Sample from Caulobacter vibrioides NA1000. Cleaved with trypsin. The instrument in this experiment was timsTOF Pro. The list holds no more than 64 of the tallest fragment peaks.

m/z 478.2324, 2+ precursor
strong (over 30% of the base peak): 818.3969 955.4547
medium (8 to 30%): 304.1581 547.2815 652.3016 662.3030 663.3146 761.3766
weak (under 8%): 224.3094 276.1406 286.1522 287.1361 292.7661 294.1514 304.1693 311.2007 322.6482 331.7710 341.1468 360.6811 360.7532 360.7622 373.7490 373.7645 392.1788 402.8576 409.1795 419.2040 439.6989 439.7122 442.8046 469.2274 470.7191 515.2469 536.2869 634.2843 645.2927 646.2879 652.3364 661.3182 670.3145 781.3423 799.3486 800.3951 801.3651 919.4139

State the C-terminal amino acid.
R, arginine.

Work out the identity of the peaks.
276.1406  b3-H2O
286.1522  y2-H2O
287.1361  y2-NH3
294.1514  b3
304.1581  y2
322.6482  y5-H2O++
409.1795  b4
469.2274  prec-H2O++
547.2815  y4
634.2843  b6-H2O
645.2927  y5-NH3
652.3016  b6
662.3030  y5
761.3766  y6
781.3423  b7
800.3951  y7-H2O
801.3651  y7-NH3
818.3969  y7
955.4547  prec

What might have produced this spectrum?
{"HGVDKDER": "99%"}

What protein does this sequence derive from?
DNA-directed RNA polymerase subunit beta (rpoB, B8GZW7), residues 943 to 950.

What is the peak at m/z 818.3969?
m/z 818.3969 is due to y7, that is, the last 7 residues (GVDKDER), charge 1+.

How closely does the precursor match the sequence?
We calculate m/z 478.2332, so the error is -1.7 ppm.